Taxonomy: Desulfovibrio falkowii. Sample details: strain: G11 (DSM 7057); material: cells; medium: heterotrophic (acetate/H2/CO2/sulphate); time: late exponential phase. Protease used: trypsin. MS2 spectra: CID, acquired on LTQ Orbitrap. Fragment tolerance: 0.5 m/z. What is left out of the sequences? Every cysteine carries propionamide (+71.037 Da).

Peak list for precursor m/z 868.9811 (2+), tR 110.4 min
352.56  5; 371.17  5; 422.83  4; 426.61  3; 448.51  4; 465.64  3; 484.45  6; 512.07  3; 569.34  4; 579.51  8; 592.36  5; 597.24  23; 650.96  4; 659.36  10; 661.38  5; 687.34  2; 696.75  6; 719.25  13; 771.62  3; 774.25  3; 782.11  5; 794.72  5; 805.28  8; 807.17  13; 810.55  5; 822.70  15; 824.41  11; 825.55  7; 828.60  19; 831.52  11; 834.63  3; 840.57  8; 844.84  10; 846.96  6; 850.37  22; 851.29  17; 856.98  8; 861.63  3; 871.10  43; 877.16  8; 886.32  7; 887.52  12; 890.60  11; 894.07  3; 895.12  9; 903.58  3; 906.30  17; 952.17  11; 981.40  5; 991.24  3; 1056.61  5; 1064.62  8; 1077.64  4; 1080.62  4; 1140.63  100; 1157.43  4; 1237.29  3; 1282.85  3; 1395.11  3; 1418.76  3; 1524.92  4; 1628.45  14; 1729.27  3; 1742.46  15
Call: EGIALIPLVGPNTSAER (90%)
PTMs: none
Elemental formula: C76H129N21O25
Calculated monoisotopic mass: 1735.9468 Da
Precursor error: +0.5 ppm
Share of listed intensity explained: 33%
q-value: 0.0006
Species: Desulfovibrio falkowii
Neutral mass: 1735.948 Da
Peak labels:
- 371.17: b_4
- 465.64: y_9^2+
- 569.34: a_6
- 597.24: b_6
- 719.25: y_14^2+
- 774.25: y_7
- 807.17: b_8
- 831.52: y_8
- 906.30: b_9
- 1140.63: y_11
- 1157.43: b_12-17